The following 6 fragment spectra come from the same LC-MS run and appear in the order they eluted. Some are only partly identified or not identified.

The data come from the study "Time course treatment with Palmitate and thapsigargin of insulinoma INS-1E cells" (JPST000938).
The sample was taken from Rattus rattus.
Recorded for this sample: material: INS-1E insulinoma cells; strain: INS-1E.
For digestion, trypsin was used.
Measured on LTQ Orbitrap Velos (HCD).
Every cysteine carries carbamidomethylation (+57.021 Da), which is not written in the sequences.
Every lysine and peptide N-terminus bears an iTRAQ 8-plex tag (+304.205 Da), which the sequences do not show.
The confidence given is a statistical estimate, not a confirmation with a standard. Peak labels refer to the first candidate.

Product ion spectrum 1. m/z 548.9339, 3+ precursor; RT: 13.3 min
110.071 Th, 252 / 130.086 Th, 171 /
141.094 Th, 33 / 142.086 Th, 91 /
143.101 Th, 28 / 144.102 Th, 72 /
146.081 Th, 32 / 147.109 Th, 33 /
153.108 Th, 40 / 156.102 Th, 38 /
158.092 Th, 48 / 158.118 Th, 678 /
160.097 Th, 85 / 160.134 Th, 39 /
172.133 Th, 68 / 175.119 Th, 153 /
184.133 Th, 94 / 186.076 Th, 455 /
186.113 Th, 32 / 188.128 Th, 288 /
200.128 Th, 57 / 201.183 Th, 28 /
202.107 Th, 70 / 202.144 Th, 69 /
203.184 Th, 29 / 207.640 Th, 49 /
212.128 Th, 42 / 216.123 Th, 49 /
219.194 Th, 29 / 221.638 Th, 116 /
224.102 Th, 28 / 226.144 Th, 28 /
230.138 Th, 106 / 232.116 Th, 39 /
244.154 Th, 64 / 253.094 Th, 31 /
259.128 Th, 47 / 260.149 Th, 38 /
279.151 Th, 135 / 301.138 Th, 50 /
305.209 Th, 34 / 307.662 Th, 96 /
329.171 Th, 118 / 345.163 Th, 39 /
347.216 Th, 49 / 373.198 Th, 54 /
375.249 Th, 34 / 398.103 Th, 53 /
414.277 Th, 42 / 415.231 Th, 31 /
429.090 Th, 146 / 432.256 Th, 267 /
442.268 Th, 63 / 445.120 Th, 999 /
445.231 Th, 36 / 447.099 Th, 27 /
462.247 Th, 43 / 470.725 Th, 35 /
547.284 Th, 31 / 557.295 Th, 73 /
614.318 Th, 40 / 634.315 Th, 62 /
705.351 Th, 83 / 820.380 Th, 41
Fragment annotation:
  175.12 y1 +R
  432.26 y4 +GTV
  547.28 y5 +D
  634.32 y6 +S
  705.35 y7 +A
  820.38 y8 +D
  442.27 b1 +H
  221.64 b1^2+
  557.30 b2 +N[Deamidated]
  279.15 b2^2+
  614.32 b3 +G
  307.66 b3^2+
  470.73 b6^2+ +PND
  158.09 y1-17
  415.23 y4-17
  414.28 a1
  110.07 imm(H)
  305.21 whole tag
Peptide call: HN[Deamidated]GPNDASDGTVR 0.90
Precursor mass error: -0.5 ppm
Share of listed intensity explained: 25%
Cleavages seen: 9 of 12

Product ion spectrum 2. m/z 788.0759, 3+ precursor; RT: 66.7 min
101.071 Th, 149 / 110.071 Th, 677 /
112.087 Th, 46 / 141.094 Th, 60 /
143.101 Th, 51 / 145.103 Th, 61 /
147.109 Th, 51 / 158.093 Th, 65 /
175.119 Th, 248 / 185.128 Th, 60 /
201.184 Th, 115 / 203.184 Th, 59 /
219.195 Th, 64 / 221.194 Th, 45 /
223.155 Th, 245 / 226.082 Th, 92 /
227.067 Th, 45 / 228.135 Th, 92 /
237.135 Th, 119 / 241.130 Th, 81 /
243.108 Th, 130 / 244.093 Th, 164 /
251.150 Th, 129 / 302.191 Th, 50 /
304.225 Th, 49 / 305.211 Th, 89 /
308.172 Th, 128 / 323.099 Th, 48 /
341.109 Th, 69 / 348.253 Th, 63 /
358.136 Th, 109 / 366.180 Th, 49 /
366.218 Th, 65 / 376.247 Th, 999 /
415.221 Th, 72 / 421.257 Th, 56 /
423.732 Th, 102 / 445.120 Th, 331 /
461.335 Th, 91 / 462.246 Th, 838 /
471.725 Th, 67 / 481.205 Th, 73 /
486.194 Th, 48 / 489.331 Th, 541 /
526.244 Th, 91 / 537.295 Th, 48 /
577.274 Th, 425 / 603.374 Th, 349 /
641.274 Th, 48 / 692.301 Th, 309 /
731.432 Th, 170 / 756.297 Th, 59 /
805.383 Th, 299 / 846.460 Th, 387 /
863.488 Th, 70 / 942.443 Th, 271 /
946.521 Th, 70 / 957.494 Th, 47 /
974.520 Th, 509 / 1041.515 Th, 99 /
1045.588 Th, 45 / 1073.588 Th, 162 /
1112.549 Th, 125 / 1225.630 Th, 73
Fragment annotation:
  175.12 y1 +R
  526.24 y4 +GFM[Oxidation]
  641.27 y5 +N[Deamidated]
  756.30 y6 +D
  376.25 b1 +A
  489.33 b2 +L
  603.37 b3 +N
  731.43 b4 +Q
  846.46 b5 +D
  974.52 b6 +Q
  1073.59 b7 +V
  158.09 y1-17
  462.25 y4-64
  577.27 y5-64
  692.30 y6-64
  805.38 y7-64
  942.44 y8-64
  1041.52 y9-64
  1112.55 y10-64
  1225.63 y11-64
  957.49 b6-17
  348.25 a1
  461.34 a2
  946.52 a6
  1045.59 a7
  185.13 internal-IA
  223.16 internal-HI-28
  228.14 internal-LN
  237.14 internal-VH
  243.11 internal-NQ
  244.09 internal-QD
  251.15 internal-HI
  308.17 internal-AVH
  358.14 internal-NQD
  366.18 internal-HID
  421.26 internal-IAVH
  481.21 internal-HIDN[Deamidated]
  486.19 internal-NQDQ
  101.07 imm(Q)
  110.07 imm(H)
  112.09 imm(R-17)
  305.21 whole tag
Peptide call: ALNQDQVIAVHIDN[Deamidated]GFM[Oxidation]R 0.90
Precursor mass error: +0.2 ppm
Share of listed intensity explained: 84%
Cleavages seen: 11 of 17
Protein match: GMP synthase [glutamine-hydrolyzing] (Gmps, Q4V7C6)

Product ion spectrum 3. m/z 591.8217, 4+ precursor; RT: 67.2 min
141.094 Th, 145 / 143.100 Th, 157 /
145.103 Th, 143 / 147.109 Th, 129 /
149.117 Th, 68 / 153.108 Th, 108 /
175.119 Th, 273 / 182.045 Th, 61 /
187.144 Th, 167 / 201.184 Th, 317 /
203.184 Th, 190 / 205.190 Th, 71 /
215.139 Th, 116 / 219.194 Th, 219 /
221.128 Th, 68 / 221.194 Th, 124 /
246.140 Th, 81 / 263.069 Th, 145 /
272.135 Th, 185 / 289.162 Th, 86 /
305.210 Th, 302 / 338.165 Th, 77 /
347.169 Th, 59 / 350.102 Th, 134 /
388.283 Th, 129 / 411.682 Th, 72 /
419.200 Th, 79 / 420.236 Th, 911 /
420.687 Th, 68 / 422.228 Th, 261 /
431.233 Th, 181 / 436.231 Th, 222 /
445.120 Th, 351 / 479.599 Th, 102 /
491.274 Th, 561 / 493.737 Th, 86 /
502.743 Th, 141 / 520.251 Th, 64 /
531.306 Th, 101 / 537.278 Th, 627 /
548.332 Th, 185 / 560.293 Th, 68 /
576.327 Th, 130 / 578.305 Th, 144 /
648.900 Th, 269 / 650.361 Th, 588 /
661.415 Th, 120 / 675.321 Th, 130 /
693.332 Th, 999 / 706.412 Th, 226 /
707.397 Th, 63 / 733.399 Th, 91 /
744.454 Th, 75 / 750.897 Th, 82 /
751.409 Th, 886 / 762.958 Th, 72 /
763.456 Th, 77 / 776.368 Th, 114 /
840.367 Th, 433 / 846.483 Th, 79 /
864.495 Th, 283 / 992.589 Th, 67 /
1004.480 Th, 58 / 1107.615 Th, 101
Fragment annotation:
  175.12 y1 +R
  289.16 y2 +N
  436.23 y3 +F
  537.28 y4 +T
  650.36 y5 +L
  751.41 y6 +T
  864.50 y7 +L
  648.90 y8^2+ +K
  706.41 y9^2+ +D
  762.96 y10^2+ +I
  420.24 b1 +N[Deamidated]
  491.27 b2 +A
  578.31 b3 +S
  693.33 b4 +D
  840.37 b5 +M[Oxidation]
  750.90 b8^2+ +IDK
  272.14 y2-17
  419.20 y3-17
  520.25 y4-17
  733.40 y6-18
  846.48 y7-18
  560.29 b3-18
  675.32 b4-18
  776.37 b5-64
  1004.48 b7-64
  187.14 internal-LT-28
  215.14 internal-LT
  263.07 internal-DM[Oxidation]
  350.10 internal-SDM[Oxidation]
  548.33 internal-DK
  661.42 internal-IDK
  305.21 whole tag
  763.46 y10^2+ iso1
Peptide call: N[Deamidated]ASDM[Oxidation]IDKLTLTFNR 0.99
Precursor mass error: -1.7 ppm
Share of listed intensity explained: 69%
Cleavages seen: 14 of 14

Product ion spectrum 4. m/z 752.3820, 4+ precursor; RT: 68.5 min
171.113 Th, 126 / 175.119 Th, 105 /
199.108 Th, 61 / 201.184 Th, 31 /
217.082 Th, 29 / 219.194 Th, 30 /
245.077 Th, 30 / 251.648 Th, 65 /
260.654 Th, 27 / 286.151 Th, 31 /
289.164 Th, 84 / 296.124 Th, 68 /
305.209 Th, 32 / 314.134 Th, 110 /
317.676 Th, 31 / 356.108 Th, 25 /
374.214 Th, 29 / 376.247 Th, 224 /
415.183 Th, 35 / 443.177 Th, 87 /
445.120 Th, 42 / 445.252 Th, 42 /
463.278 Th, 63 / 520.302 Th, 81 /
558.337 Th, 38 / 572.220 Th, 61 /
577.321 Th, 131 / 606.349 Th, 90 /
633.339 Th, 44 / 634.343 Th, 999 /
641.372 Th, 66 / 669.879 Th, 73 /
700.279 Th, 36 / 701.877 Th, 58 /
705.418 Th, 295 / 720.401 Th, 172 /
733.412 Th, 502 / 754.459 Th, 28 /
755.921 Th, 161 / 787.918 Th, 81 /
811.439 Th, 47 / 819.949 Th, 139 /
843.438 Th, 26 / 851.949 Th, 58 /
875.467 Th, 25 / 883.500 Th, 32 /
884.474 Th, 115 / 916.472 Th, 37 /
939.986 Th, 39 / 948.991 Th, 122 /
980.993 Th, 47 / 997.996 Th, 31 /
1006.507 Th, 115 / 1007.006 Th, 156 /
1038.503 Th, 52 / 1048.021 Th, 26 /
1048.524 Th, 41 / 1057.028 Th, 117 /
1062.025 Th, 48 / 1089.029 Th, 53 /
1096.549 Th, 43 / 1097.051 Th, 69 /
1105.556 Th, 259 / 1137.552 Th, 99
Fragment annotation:
  175.12 y1 +R
  374.21 y3 +AQ
  445.25 y4 +A
  558.34 y5 +I
  701.88 y12^2+
  787.92 y14^2+ +AT
  851.95 y15^2+ +Q
  916.47 y16^2+ +E
  980.99 y17^2+ +E
  1038.50 y18^2+ +D
  1089.03 y19^2+ +T
  1137.55 y20^2+ +P
  376.25 b1 +A
  463.28 b2 +S
  520.30 b3 +G
  577.32 b4 +G
  634.34 b5 +G
  733.41 b6 +V
  286.15 y2-17
  641.37 y6-64
  754.46 y7-64
  883.50 y8-64
  669.88 y12-64^2+
  755.92 y14-64^2+
  819.95 y15-64^2+
  843.44 y15-17^2+
  884.47 y16-64^2+
  948.99 y17-64^2+
  1006.51 y18-64^2+
  1057.03 y19-64^2+
  1105.56 y20-64^2+
  606.35 a5
  705.42 a6
  171.11 internal-GL
  199.11 internal-PT
  217.08 internal-TD
  245.08 internal-DE
  296.12 internal-PTD-18
  314.13 internal-PTD
  443.18 internal-PTDE
  572.22 internal-PTDEE
  700.28 internal-PTDEEQ
  305.21 whole tag
  1007.01 y18-64^2+ iso1
Peptide call: ASGGGVPTDEEQATGLEREIM[Oxidation]IAAQR 0.99
Precursor mass error: -1.4 ppm
Share of listed intensity explained: 84%
Cleavages seen: 17 of 25
Protein match: Cytochrome c oxidase subunit 5B, mitochondrial (Cox5b, P12075)
Peptide ends: one end was not made by the enzyme

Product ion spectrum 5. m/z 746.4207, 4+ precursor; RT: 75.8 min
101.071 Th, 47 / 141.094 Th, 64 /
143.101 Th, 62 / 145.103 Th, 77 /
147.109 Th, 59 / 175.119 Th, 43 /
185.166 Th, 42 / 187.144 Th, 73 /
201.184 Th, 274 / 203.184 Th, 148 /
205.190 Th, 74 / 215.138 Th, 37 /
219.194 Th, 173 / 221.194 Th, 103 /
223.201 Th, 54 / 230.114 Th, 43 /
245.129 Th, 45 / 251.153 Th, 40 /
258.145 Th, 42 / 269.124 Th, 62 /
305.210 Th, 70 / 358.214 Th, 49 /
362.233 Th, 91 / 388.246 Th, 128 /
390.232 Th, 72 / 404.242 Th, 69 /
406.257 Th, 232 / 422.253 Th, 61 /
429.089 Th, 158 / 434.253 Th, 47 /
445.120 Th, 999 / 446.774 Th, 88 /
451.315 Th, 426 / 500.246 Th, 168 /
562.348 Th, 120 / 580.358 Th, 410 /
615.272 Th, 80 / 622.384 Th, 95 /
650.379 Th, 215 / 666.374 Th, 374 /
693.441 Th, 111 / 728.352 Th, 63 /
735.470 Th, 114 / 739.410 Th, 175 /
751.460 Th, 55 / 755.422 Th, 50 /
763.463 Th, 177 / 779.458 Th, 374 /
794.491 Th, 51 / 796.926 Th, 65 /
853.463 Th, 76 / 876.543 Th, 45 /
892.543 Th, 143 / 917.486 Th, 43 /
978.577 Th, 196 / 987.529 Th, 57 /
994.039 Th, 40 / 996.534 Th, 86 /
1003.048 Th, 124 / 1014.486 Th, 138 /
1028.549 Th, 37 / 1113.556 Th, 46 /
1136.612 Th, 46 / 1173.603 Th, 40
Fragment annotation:
  451.32 y1 +K
  580.36 y2 +E
  693.44 y3 +I
  794.49 y4 +T
  978.58 y6 +PS
  739.41 y10^2+
  796.93 y11^2+ +D
  853.46 y12^2+ +I
  917.49 y13^2+ +Q
  996.53 y15^2+ +GT
  406.26 b1 +T
  666.37 b3 +P[Oxidation]F
  779.46 b4 +L
  892.54 b5 +L
  1003.05 b15^2+
  562.35 y2-18
  987.53 y15-18^2+
  994.04 b15-18^2+
  1136.61 b18-18^2+
  751.46 a4
  187.14 internal-TI-28
  215.14 internal-TI
  230.11 internal-TQ
  258.15 internal-VGT
  500.25 internal-DLRD
  101.07 imm(Q)
  305.21 whole tag
Peptide call: TP[Oxidation]FLLVGTQIDLRDDPSTIEK 0.70

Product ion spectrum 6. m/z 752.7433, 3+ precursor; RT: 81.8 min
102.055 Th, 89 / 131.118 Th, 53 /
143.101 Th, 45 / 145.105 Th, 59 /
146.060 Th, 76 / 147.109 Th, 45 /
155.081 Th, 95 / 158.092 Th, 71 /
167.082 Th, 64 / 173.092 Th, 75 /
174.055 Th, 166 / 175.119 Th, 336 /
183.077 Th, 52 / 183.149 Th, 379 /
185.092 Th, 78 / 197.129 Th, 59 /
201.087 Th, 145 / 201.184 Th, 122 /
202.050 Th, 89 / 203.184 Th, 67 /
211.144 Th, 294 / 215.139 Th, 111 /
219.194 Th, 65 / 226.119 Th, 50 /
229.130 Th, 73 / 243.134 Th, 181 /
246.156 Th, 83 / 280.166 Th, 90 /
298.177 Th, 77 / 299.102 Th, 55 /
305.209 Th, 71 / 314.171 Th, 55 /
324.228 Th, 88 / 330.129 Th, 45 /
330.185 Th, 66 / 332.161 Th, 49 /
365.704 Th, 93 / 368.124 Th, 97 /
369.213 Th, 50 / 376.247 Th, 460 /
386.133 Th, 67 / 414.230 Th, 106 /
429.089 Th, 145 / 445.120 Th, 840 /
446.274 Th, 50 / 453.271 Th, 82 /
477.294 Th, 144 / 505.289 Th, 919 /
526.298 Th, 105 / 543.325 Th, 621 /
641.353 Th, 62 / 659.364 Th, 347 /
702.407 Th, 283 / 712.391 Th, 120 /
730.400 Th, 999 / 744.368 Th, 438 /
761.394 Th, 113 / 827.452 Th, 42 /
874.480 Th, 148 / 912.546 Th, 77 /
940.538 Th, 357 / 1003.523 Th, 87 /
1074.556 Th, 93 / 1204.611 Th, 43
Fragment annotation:
  175.12 y1 +R
  246.16 y2 +A
  446.27 y4 +SL
  543.33 y5 +P
  761.39 y6 +W[Dioxidation]
  874.48 y7 +L
  1003.52 y8 +E
  1074.56 y9 +A
  376.25 b1 +A
  505.29 b2 +E
  659.36 b4 +PG
  730.40 b5 +A
  827.45 b6 +P
  940.54 b7 +L
  158.09 y1-17
  229.13 y2-17
  526.30 y5-17
  744.37 y6-17
  641.35 b4-18
  712.39 b5-18
  477.29 a2
  702.41 a5
  912.55 a7
  155.08 internal-PG
  167.08 internal-PS-18
  173.09 internal-EA-28
  183.08 internal-EA-18
  183.15 internal-PL-28
  185.09 internal-PS
  201.09 internal-EA
  211.14 internal-PL
  215.14 internal-LE-28
  226.12 internal-PGA
  243.13 internal-LE
  280.17 internal-PSL-18
  298.18 internal-PSL
  314.17 internal-LEA
  324.23 internal-PLL
  330.13 internal-EAE
  332.16 internal-LW[Dioxidation]
  369.21 internal-PSLA
  453.27 internal-PLLE
  102.06 imm(E)
  305.21 whole tag
Peptide call: AEPGAPLLEAELW[Dioxidation]PSLAR 0.90
Precursor mass error: -1.1 ppm
Share of listed intensity explained: 78%
Cleavages seen: 14 of 17
Protein match: Protein-glucosylgalactosylhydroxylysine glucosidase (Pgghg, A6HXL9)